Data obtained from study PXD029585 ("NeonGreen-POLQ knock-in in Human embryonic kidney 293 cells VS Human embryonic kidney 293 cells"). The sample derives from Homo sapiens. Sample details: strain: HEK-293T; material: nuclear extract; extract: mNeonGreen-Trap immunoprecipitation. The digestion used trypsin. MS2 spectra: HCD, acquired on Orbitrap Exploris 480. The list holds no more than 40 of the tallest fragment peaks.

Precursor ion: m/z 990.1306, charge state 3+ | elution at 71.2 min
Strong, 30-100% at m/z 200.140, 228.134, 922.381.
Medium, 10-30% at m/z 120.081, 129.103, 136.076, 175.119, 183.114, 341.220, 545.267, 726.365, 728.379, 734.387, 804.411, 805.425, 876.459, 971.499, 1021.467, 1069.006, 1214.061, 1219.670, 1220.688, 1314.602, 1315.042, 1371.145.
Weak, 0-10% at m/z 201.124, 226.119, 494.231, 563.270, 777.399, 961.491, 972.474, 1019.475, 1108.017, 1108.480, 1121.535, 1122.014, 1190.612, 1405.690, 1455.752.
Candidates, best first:
- NLLSDCSVVSTSLEDKQQVPSEDSMEK (strong, 90%)
Modified residues: none | Chemical formula: C121H202N32O50S2 | Matched intensity: 54% | Cleavages seen: 8 of 26 | From protein: Kinesin-like protein KIF20A (KIF20A, O95235) | Protein positions: 38-64 | Organism: Homo sapiens | Stretches of unproven order: N1-L2, S4-V8, S10-D15, K16-Q18, P20-D23, S24-K27
Identified fragments:
494.23: y4
922.38: y8
1021.47: y9
1405.69: y12
1019.48: y18++
1069.01: y19++
1314.60: y24++
1371.15: y25++
228.13: b2
341.22: b3
129.10: y1-H2O
200.14: a2
183.11: internal LS-H2O
201.12: internal LS